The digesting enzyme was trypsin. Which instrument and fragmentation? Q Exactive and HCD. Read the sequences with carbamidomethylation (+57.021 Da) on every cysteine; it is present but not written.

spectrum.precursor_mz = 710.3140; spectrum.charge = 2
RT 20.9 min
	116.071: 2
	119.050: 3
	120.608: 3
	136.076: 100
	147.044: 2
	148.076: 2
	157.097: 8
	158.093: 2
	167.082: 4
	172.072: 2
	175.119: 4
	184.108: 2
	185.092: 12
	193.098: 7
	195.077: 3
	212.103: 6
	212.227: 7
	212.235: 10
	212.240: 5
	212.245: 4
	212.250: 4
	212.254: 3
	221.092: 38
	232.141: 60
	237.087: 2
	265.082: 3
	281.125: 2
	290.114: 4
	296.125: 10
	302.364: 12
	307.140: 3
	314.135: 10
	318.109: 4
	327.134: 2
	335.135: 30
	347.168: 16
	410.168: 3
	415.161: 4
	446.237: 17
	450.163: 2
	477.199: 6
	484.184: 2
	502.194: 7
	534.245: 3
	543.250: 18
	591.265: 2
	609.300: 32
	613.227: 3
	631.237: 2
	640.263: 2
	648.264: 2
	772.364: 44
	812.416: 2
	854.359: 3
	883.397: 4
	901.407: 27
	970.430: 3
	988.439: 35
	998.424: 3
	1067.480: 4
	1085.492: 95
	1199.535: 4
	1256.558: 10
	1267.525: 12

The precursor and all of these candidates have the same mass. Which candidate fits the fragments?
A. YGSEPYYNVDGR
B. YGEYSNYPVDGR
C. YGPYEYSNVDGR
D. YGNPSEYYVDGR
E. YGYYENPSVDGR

Selected: D, YGNPSEYYVDGR.

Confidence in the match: high
What each peak is: {"y1": 175.119, "y2": 232.141, "y3": 347.168, "y4": 446.237, "y5": 609.300, "y6": 772.364, "y7": 901.407, "y8": 988.439, "y9": 1085.492, "y9(2+)": 543.250, "y10": 1199.535, "y11": 1256.558, "b2": 221.092, "b3": 335.135, "b6": 648.264, "y1-NH3": 158.093, "y7-H2O": 883.397, "y8-H2O": 970.430, "y9-H2O": 1067.480, "y9-H2O(2+)": 534.245, "y10-H2O(2+)": 591.265, "b3-NH3": 318.109, "b4-NH3": 415.161, "b5-NH3": 502.194, "b6-NH3": 631.237, "a2": 193.098, "a3": 307.140, "internal-PS-CO": 157.097, "internal-PS-H2O": 167.082, "internal-GN": 172.072, "internal-NP-CO": 184.108, "internal-PS": 185.092, "internal-NP": 212.103, "internal-PSE-H2O": 296.125, "internal-PSE": 314.135, "internal-YY": 327.134, "internal-PSEY": 477.199, "internal-PSEYY": 640.263, "Y immonium": 136.076}